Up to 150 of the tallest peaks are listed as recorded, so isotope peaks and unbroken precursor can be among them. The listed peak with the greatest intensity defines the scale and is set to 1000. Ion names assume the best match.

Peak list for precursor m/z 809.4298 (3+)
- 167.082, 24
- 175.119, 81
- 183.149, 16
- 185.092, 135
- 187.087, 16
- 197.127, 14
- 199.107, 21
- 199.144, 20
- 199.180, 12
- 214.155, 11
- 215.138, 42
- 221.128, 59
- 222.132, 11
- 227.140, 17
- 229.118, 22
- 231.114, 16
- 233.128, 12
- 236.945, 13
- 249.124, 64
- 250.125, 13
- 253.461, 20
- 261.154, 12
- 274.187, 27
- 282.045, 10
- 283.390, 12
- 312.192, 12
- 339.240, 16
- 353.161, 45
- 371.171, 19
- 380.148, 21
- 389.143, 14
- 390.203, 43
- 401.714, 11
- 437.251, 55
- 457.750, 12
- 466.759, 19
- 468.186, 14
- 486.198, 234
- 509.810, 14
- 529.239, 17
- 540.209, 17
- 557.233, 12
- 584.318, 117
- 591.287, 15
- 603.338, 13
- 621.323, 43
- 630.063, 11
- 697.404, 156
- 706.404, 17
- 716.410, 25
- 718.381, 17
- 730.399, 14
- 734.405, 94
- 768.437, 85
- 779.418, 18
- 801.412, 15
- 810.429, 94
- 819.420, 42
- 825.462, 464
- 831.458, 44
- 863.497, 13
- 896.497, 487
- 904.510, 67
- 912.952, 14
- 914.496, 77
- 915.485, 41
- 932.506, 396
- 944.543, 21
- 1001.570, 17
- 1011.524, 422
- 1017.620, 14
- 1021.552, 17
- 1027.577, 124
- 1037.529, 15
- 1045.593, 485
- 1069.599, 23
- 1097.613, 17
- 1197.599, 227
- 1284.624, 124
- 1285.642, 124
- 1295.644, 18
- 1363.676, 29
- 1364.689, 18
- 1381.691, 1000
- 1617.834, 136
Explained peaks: [(175.119, "y1 +R"), (274.187, "y2 +V"), (437.251, "y3 +Y"), (584.318, "y4 +F"), (697.404, "y5 +L"), (768.437, "y6 +A"), (825.462, "y7 +G"), (896.497, "y8 +A"), (1011.524, "y9 +D"), (1197.599, "y10 +W"), (1284.624, "y11 +S"), (1381.691, "y12 +P"), (199.107, "b2 +TP"), (312.192, "b3 +I"), (718.381, "b6 +KYD"), (819.420, "b7 +T"), (932.506, "b8 +L"), (466.759, "b8^2+"), (1045.593, "b9 +I"), (801.412, "b14^2+"), (1363.676, "y12-18"), (914.496, "b8-18"), (915.485, "b8-17"), (457.750, "b8-18^2+"), (1027.577, "b9-18"), (904.510, "a8"), (167.082, "internal PS-18"), (185.092, "internal PS"), (197.127, "internal TL-18"), (215.138, "internal TL"), (339.240, "internal PIK"), (353.161, "internal PSW-18"), (371.171, "internal PSW"), (380.148, "internal YDT"), (389.143, "internal SWD"), (486.198, "internal PSWD"), (557.233, "internal PSWDA"), (1364.689, "y12-18 isotope")]
Putative peptide: TPIKYDTLIPSWDAGALFYVR
Confidence: 0.99
Modified residues: none | Theoretical neutral mass: 2425.2682 Da | Share of listed intensity explained: 80% | Species: Nematostella vectensis | Residues whose order the peaks leave open: T1-P2, K4-D6

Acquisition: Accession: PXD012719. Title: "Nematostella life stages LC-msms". Derived from Nematostella vectensis. Digestion protease: trypsin. Instrument used: Q Exactive. Where isotope peaks gave a fragment's charge, it was converted to its singly charged m/z.